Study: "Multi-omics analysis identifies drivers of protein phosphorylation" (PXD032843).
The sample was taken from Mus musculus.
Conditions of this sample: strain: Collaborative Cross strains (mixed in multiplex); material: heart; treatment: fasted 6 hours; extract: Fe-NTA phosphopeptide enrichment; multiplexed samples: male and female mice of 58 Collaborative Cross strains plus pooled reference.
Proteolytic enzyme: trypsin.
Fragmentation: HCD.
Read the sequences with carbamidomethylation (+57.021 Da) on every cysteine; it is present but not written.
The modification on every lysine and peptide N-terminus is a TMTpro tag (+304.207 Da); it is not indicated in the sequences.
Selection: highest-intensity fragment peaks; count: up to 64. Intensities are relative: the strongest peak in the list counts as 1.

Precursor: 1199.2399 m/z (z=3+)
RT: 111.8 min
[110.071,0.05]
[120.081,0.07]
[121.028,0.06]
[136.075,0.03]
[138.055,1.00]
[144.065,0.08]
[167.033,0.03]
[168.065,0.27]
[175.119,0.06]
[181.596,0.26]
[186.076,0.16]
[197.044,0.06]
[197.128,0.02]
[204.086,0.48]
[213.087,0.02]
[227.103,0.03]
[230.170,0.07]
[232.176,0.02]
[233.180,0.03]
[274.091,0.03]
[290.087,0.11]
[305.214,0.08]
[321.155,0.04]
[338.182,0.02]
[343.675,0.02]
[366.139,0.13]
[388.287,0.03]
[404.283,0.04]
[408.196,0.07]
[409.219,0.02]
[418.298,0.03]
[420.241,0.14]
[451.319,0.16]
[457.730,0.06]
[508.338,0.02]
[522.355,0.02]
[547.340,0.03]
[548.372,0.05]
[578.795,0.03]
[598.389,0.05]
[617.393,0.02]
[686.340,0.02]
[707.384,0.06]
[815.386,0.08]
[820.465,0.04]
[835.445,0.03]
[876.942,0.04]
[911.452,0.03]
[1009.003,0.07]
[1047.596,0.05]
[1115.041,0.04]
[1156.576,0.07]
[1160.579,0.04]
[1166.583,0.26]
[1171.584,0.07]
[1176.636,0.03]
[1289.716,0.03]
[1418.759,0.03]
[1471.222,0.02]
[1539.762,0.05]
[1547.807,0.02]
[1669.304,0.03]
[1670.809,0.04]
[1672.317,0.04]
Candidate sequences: {"DHEEVLEIPDRDS(ph)EEELENIIGQIAYR": "99%"}
Explained intensity: 32%; Backbone bonds with an ion: 16 of 26; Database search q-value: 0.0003; Protein: Band 3 anion transport protein (Slc4a1, P04919); Organism: Mus musculus; Measured neutral mass: 3594.698 Da; Stretches of unproven order: H2-E3, L6-E7, I8-D12, S13-E14, N19-I20, G22-I24
Explained peaks:
- prec-H3PO4^3, 1166.58
- b1, 420.24
- intact tag, 305.21
- b4, 815.39
- y17-H3PO4^2, 1009.00
- b7, 1156.58
- b4^2, 408.20
- y20-H3PO4^2, 1171.58
- y1, 175.12
- b5^2, 457.73
- y6, 707.38
- y9, 1047.60
- y26-H3PO4^2, 1539.76
- imm H, 110.07
- y19-H3PO4^2, 1115.04
- y7, 820.47
- b12^2, 876.94
- y2-NH3, 321.16
- imm Y, 136.08
- b7^2, 578.80
- b13-H3PO4^2, 911.45
- y11, 1289.72
- y10, 1176.64
- y12, 1418.76
- y13, 1547.81
- b3, 686.34
- y2, 338.18
- y25-H3PO4^2, 1471.22
- b3^2, 343.68
- y3, 409.22